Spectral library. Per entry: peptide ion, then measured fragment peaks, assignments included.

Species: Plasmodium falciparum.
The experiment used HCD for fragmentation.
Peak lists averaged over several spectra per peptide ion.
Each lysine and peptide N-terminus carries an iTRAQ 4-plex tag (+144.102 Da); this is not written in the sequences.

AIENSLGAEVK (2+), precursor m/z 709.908
110.0716/27 136.0761/22 145.1090/49(cleaved tag) 163.1195/6 175.1194/13
188.1514/26(a1) 216.1465/59(b1) 232.1433/4 291.2153/100(y1) 329.2307/28(b2)
378.2471/5 390.2838/51(y2) 404.2995/7 430.2792/8(a3) 458.2743/35(b3)
501.3175/11(y3-H2O) 519.3280/17(y3) 572.3175/28(b4) 590.3660/15(y4) 631.3567/7(a5)
641.3391/16(b5-H2O) 647.3866/50(y5) 659.3492/25(b5) 661.3348/7 700.9060/12(parent-H2O 2+)
701.8996/7 754.4229/10(b6-H2O) 760.4710/22(y6) 772.4340/7(b6) 829.4547/14(b7)
847.5039/22(y7) 900.4955/8(b8) 961.5467/27(y8) 1029.5363/11(b9) 1072.5809/6(y9-H2O)
1090.5907/26(y9) 1128.6161/4 1203.6776/14(y10) 1274.7192/25
Estimated confidence: confident

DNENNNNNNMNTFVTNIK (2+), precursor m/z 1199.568
110.0716/20 129.1027/8 136.0760/14 145.1085/24(cleaved tag) 145.1139/6
156.0773/7 171.0770/3 172.0724/2 175.1196/9 181.0614/3
183.1135/3(internal VT-H2O) 184.0721/8 185.0562/3 185.0927/4 186.0878/2
188.1510/8 195.0409/2 198.0880/5(internal NT-H2O) 199.0721/4 200.1399/7(internal NI-CO)
201.1241/4(internal VT) 202.0828/6 212.0671/10 212.1038/11 213.0880/4
216.0985/15(internal NT) 226.0831/9(internal NE-H2O) 226.1197/9 227.0671/3 228.1349/8(internal NI)
228.1827/10 229.0937/20(internal NN) 230.0777/11 243.1095/3 244.0936/10(internal NE)
259.1532/7 260.1370/23(b1) 283.1414/4 289.2115/5 291.2158/100(y1)
297.1565/3 301.2004/7 309.0837/4 313.1158/3 325.1522/2
326.1104/5 340.1268/2(internal NEN-H2O) 341.1105/4 341.1477/2 343.1374/6(internal NNN)
343.1620/4 344.1217/4 346.1852/5(a2) 358.1367/2(internal NEN) 374.1809/17(b2)
398.1696/7 402.2482/6 404.3005/35(y2) 405.2603/11 420.2595/5
423.1268/3 475.2288/15(a3) 501.3189/6(y3-NH3) 503.2236/31(b3) 518.3442/27(y3)
520.2503/4 526.2291/4 601.3818/4(y4-H2O) 617.2667/23(b4) 619.3934/50(y4)
718.4601/16(y5) 731.3108/20(b5) 828.3271/8(b6-NH3) 845.3545/15(b6) 865.5298/10(y6)
959.3961/8(b7) 966.5765/7(y7) 1056.4141/5(b8-NH3) 1073.4384/5(b8) 1187.4812/5(b9)
Estimated confidence: confident

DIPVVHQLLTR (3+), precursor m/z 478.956
110.0714/6(H immonium) 136.0758/8 145.1088/25(cleaved tag) 155.0929/4 158.0925/12(y1-NH3)
163.1195/9 166.0611/4 169.1338/5(internal PV-CO) 175.1191/17(y1) 188.1495/9
196.1445/4 197.1285/5(internal PV) 228.1822/5 230.1289/6 235.1189/6
237.1348/5(internal VH) 246.1934/7 249.0986/5 251.1504/5 260.1363/47(b1)
266.1250/4(internal HQ) 276.1670/4(y2) 280.1783/9 291.2151/84 301.1987/4
327.2139/4 329.2305/6 336.7018/13 344.1720/5 345.2254/12(a2)
348.2374/6 350.6991/5 361.1987/5 362.2523/4 366.7114/16
373.2205/26(b2) 378.2473/14 384.2301/7(y6 2+) 388.2321/8 388.2686/15
389.2508/21(y3) 390.2835/23 402.2473/10 403.2393/5(b6 2+) 404.2994/17
405.2589/11 409.2196/6 422.2539/4 428.2747/4 453.7578/12
455.2588/7 457.1375/4 467.2684/9(b7 2+) 467.7566/7 470.2739/29(b3)
471.3060/7 473.2808/9(parent-NH3 3+) 475.3005/21 482.3111/6 485.2850/5
485.3193/8 499.3114/6 501.3166/21 502.3388/64(y4) 518.3429/5
526.7514/11 528.2932/8 531.8250/6(y9 2+) 541.3473/17(a4) 545.3212/6
554.3416/6 556.2881/12 566.3437/4 567.3372/7 568.3563/4
569.3425/85(b4) 570.2218/8 571.2888/11 598.8030/10 612.3842/17(y5-H2O)
613.3676/25(y5-NH3) 629.2870/13 630.3947/100(y5) 636.3278/4 640.4186/9(a5)
668.4118/31(b5) 675.3316/4 683.3061/13 684.3726/5 689.8564/5
698.3317/4 715.4247/8 732.4169/4 742.3719/5 765.4071/4
767.4540/40(y6) 811.4116/7 812.4847/5 813.4091/42 866.5234/9(y7)
Estimated confidence: confident

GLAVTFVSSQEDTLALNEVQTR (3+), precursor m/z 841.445
110.0713/29 127.0865/30 129.0657/9 129.1022/25 130.0498/7
133.0429/9 136.0757/56 145.0606/9 145.1082/23(cleaved tag) 157.0606/7
157.0970/16 157.1334/7(internal LA-CO) 158.0559/25 158.0923/11(y1-NH3) 159.0916/21
172.0714/8 173.0555/39 173.1282/7(internal VT-CO) 175.1189/35(y1) 181.0606/8
183.1127/11(internal VT-H2O) 183.1491/11 184.0717/11 185.1284/9(internal LA) 186.0870/8
187.0712/8 187.1076/8(internal VS) 187.1440/10(internal TL-CO) 197.1283/9(internal TL-H2O) 198.0871/8(internal SQ-H2O)
199.0713/12(internal DT-H2O) 199.1803/8 200.1392/10(internal LN-CO) 201.1232/17(internal VT) 202.0821/9
211.1440/8 212.1028/16 213.0870/9 214.1183/8 215.1389/14(internal TL)
216.0978/21(internal SQ) 217.0818/16(internal DT) 226.0821/11(internal NE-H2O) 226.1183/12 227.0662/9(internal ED-H2O)
228.1341/23(internal LN) 228.1819/13 229.1182/10(internal EV) 230.0769/10 240.0977/8(internal QE-H2O)
241.0817/13 242.1496/7 243.1335/10 244.0926/20(internal NE) 245.0766/9(internal ED)
249.1231/10(internal TF) 258.1083/12(internal QE) 259.0919/7 271.1397/15 276.1666/16(y2)
291.2147/100 310.1030/8 312.1549/8 315.2149/18(b2) 328.1135/13
343.1609/12(internal NEV) 348.2360/15 355.1242/7 357.1764/11(internal LNE) 358.2163/10
358.2566/9(a3) 378.2467/14 386.2521/71(b3) 387.1945/13(y3-NH3) 390.2831/8
392.2621/11 402.2467/9 404.2253/22(y3) 404.2989/20 405.2581/9
416.7558/8 457.3257/14(a4) 485.3207/69(b4) 503.2941/34(y4) 542.3418/10
568.3581/70(b5-H2O) 586.3689/47(b5) 632.3375/22(y5) 705.4434/9(a6) 715.4268/43(b6-H2O)
729.3549/7(y6-NH3) 733.4374/48(b6) 746.3795/53(y6) 832.5060/44(b7) 859.4634/50(y7)
901.5285/9(b8-H2O) 919.5373/12(b8) 930.5005/65(y8) 1043.5850/16(y9) 1144.6327/10(y10)
Estimated confidence: confident

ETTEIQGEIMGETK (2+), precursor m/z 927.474
110.0715/10 127.0866/2 129.1025/8 136.0760/8 140.0820/2
145.1087/15(cleaved tag) 147.1131/3 175.1193/6 179.0820/2 183.1496/2
185.0928/7 201.1238/2 207.0769/4 215.1399/2 228.1342/3
228.1828/5 246.1573/8(a1) 255.1460/21 256.1299/18 259.0931/2
270.1447/3 272.1727/12 274.1524/15(b1) 288.1560/2 291.2157/75(y1)
299.1399/2 313.1516/2 315.1311/2(internal QGE) 318.1457/2 331.1741/2
339.1671/14 348.2370/2 357.1775/15 368.2303/4 370.1410/3
375.2015/8(b2) 384.1563/2 385.2573/3 388.2689/2 392.2635/27(y2)
403.2358/2 404.3002/7 414.2126/4 427.1621/7 432.2234/4
438.2359/19 440.2283/3 444.2823/2 448.2526/2(a3) 456.2467/6
458.2373/7(b3-H2O) 472.2900/2 473.2678/2 476.2485/7(b3) 494.2378/2
501.3532/38 507.2575/5 518.7858/2 521.3073/4(y3) 525.2679/14
543.2822/6 558.3748/58 561.2668/6 577.2964/6(a4) 578.3301/19(y4)
583.3076/3 587.2811/9(b4-H2O) 605.2913/42(b4) 635.3185/2 638.3536/3
656.8466/2 709.3690/16(y5) 718.3760/14(b5) 721.4386/42 725.3752/2
735.4029/2 740.3068/2 782.3369/2 822.4543/8(y6) 846.4372/7(b6)
849.4637/3 866.4994/4 883.5003/8 884.5026/100 897.5142/2
903.4537/2(b7) 909.5189/10 910.4815/18 918.4749/2(parent-H2O 2+) 918.9743/3(parent-H2O 2+ isotope)
951.4955/2(y7) 1008.5179/15(y8) 1032.5004/6(b8) 1118.5691/3(y9-H2O) 1119.5505/7(y9-NH3)
1136.5773/7(y9) 1145.5836/2(b9) 1165.6134/2 1249.6609/6(y10) 1312.6860/2
Estimated confidence: confident